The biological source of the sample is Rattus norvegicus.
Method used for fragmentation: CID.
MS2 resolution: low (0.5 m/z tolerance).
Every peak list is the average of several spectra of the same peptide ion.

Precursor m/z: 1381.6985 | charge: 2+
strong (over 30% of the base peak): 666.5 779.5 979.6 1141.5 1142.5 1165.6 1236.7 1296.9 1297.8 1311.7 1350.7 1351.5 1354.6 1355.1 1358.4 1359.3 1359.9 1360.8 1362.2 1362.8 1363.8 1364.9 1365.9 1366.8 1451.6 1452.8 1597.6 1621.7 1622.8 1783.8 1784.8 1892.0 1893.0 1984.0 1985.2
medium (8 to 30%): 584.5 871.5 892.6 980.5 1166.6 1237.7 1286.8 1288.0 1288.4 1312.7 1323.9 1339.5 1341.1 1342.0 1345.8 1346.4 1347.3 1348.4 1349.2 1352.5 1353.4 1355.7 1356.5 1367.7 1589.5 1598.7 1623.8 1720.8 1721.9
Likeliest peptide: GLHLYGTEGNVGLTNAWSIIQTDFR
Estimated probability: 99%
PTMs: none
Calculated mass: 2761.3824 Da
Bonds covered: 14 of 24
Order not shown by the fragments: H3-Y5, G6-E8, G9-N10, G12-L13, Q21-R25
Ions assigned:
- 666.5: y5
- 779.5: y6
- 892.6: y7
- 979.6: y8
- 1165.6: y9
- 1236.7: y10
- 1350.7: y11
- 1451.6: y12
- 1621.7: y14
- 1720.8: y15
- 1892.0: y17
- 1296.9: y23^2
- 1353.4: y24^2
- 584.5: b5
- 871.5: b8
- 1141.5: b11
- 1311.7: b13
- 1783.8: b17
- 1984.0: b19
- 980.5: y8 13C
- 1142.5: b11 13C
- 1166.6: y9 13C
- 1237.7: y10 13C
- 1312.7: b13 13C
- 1351.5: y11 13C
- 1622.8: y14 13C
- 1721.9: y15 13C
- 1784.8: b17 13C
- 1893.0: y17 13C
- 1985.2: b19 13C